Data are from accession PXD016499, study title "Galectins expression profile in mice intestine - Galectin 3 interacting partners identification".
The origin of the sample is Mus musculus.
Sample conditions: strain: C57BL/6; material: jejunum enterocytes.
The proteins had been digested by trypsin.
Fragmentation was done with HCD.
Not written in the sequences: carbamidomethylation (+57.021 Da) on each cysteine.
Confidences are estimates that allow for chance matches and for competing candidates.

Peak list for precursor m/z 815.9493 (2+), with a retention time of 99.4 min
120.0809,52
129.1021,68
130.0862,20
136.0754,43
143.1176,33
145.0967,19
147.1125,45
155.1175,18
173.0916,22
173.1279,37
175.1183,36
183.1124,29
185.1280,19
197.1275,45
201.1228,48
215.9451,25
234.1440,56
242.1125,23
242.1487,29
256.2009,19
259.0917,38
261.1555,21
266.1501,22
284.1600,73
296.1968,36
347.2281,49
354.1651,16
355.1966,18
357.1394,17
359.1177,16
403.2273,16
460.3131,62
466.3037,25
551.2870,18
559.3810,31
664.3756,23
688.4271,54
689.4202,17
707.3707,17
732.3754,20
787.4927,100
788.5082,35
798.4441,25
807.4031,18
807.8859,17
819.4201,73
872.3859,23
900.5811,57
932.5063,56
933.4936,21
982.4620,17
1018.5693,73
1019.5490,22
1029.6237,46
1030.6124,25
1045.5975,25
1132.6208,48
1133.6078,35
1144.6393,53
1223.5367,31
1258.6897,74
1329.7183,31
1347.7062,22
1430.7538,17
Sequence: LSTANDEIVEVLLSK 99%
Mods: none; Precursor mass error: +0.9 ppm; Bonds covered: 13 of 14; Protein's organism: Mus musculus; Precursor neutral mass: 1629.884 Da
Ions assigned:
y1-H2O 129.1021
y1-NH3 130.0862
internal TA-CO 145.0967
y1 147.1125
internal TA 173.0916
a2 173.1279
b2-H2O 183.1124
b2 201.1228
y2 234.1440
b3-H2O 284.1600
y3 347.2281
b4-H2O 355.1966
internal NDE 359.1177
y4 460.3131
y5 559.3810
y6 688.4271
y13-NH3 2+ 707.3707
y7 787.4927
y8 900.5811
y9 1029.6237
y10 1144.6393
y11 1258.6897
y12 1329.7183
y13 1430.7538
Probably co-isolated: EELQSLISSLEAANK, charge 2, m/z 816.43; its peaks: b2 259.0917, y2 261.1555, y4 403.2273, y8 819.4201, y9 932.5063, y11 1132.6208